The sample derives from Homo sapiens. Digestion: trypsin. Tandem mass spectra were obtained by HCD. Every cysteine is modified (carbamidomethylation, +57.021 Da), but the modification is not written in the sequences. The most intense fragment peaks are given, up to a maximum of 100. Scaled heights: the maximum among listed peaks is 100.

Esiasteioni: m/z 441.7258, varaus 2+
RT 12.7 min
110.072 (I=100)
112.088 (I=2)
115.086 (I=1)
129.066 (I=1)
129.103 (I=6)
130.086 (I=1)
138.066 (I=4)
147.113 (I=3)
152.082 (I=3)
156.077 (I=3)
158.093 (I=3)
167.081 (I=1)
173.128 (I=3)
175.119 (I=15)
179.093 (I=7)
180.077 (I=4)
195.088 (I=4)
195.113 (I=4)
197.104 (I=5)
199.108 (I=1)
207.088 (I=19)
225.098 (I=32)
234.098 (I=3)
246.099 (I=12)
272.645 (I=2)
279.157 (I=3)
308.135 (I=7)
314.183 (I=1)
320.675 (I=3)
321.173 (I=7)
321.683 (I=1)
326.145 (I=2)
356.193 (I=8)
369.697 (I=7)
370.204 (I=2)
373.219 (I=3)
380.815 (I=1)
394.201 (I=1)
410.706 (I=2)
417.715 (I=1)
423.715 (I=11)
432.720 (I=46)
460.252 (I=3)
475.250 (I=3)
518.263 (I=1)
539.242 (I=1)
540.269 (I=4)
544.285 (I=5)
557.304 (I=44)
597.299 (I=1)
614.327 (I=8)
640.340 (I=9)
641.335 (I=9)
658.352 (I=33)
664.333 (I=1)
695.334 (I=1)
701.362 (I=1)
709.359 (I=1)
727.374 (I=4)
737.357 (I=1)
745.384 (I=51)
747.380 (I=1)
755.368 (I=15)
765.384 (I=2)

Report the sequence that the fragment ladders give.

For the precursor at m/z 441.7258 in charge state 2+, the neutral mass is 881.437 Da.

y series, C-terminal end first, starting from the mass of water plus a proton (19.018):
y1 175.119: +156.101 = R
y3 373.219: +198.100 = possibly P + T
y4 460.252: +87.033 = S
y5 557.304: +97.052 = P
y6 658.352: +101.048 = T
y7 745.384: +87.032 = S
Gap between the last y ion and the whole peptide (MH+): 137.06 = H

Here is the b series, read from the N-terminus and starting from a proton (1.007):
b2 225.098: +224.091 = possibly H + S
b3 326.145: +101.047 = T

These steps get as far as HSTPS{198.100}R, leaving the gaps open.

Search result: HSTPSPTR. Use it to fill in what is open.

198.100: PT, 198.100 by calculation
Peptide mass: 881.436 Da (calculated).

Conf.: high, 99%
Peak annotations:
110.072  imm(H)
112.088  imm(R-NH3)
158.093  y1-NH3
175.119  y1
197.104  a2
199.108  int TP
207.088  b2-H2O
225.098  b2
279.157  y5++
308.135  b3-H2O
320.675  y6-H2O++
326.145  b3
356.193  y3-NH3
373.219  y3
432.720  p-H2O++
460.252  y4
557.304  y5
640.340  y6-H2O
658.352  y6
727.374  y7-H2O
745.384  y7